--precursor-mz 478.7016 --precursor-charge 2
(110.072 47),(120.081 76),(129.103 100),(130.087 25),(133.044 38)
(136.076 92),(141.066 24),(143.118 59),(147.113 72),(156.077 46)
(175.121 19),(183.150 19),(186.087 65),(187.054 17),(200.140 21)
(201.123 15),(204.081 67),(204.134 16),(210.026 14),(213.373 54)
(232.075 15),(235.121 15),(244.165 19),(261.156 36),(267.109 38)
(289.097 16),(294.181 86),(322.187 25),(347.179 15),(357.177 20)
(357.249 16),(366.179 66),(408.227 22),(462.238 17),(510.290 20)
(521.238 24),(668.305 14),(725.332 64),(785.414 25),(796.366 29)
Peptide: C(+57.02)AGFMEGGK (prob. 99%)
Bond coverage: 7 of 8
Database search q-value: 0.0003
Neutral mass: 955.389 Da
Fragment ions:
120.081,immonium F
129.103,y(1)-H2O
130.087,y(1)-NH3
133.044,a(1)
147.113,y(1)
204.081,a(2)
204.134,y(2)
232.075,b(2)
261.156,y(3)
289.097,b(3)
521.238,y(5)
668.305,y(6)
725.332,y(7)
796.366,y(8)

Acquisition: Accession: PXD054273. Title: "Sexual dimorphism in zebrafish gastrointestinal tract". The material is from Danio rerio. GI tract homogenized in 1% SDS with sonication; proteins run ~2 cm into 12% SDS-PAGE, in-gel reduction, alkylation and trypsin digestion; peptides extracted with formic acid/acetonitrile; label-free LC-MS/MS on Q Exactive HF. Sample details: material: gastrointestinal tract. The protein sample was treated with trypsin for digestion. Recorded with HCD fragmentation (instrument: Q Exactive HF).